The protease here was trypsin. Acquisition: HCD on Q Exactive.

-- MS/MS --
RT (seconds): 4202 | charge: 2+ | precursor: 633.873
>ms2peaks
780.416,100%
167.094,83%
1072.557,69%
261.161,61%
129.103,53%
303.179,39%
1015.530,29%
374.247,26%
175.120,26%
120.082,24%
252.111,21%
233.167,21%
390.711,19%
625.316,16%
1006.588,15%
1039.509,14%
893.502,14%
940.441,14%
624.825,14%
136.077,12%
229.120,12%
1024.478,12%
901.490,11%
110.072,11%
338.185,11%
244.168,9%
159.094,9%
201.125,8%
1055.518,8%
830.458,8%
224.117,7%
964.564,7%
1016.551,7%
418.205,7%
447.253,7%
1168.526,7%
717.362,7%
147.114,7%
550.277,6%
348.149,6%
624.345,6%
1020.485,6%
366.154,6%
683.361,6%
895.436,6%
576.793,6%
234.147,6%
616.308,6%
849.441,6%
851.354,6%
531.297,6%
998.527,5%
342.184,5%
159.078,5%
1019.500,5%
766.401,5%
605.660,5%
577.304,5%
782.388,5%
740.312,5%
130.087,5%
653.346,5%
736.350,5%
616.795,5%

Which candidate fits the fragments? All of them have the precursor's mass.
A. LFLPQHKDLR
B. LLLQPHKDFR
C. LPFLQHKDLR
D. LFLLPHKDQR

Option D. The b and y ions that match come to 6 for A, 1 for B, 1 for C and 13 for D.

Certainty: 99%
Explained peaks: 110.072 (imm. H) | 120.082 (imm. F) | 175.120 (y1) | 233.167 (a2) | 261.161 (b2) | 303.179 (y2) | 342.184 (y5++) | 374.247 (b3) | 390.711 (y6++) | 418.205 (y3) | 447.253 (y7++) | 683.361 (y5) | 780.416 (y6) | 893.502 (y7) | 964.564 (b8) | 1006.588 (y8)